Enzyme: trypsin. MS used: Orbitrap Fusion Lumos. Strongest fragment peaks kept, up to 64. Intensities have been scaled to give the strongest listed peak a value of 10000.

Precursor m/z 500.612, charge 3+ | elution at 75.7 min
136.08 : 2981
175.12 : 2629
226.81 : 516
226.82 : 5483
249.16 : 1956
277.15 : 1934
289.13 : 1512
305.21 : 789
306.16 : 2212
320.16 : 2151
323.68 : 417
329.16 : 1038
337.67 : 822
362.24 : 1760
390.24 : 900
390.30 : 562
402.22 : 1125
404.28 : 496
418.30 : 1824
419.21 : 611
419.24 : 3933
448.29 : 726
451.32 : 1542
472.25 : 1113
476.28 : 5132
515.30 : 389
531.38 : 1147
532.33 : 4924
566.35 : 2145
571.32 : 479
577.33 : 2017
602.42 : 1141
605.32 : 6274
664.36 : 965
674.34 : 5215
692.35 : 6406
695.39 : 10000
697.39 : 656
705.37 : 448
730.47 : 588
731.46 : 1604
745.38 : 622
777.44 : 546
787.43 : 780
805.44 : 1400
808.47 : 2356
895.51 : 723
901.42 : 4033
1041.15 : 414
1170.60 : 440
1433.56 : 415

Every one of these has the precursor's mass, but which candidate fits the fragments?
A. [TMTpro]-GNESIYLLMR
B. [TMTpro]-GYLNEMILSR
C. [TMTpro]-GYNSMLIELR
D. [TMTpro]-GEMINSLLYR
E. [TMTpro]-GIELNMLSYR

A, that is, [TMTpro]-GNESIYLLMR. How many b and y ions match? 12 for A, 2 for B, 2 for C, 2 for D and 2 for E.

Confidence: firm, 99%
Peak identities: Y immonium 136.08; y1 175.12; internal IY-28 249.16; internal IY 277.15; y2-17 289.13; cleaved tag 305.21; y2 306.16; b1 362.24; internal IYL 390.24; y3-17 402.22; y3 419.24; a2 448.29; b2 476.28; y4-17 515.30; y4 532.33; a3 577.33; b3 605.32; a4 664.36; b4-18 674.34; b4 692.35; y5 695.39; a5 777.44; b5-18 787.43; b5 805.44; y6 808.47; y7 895.51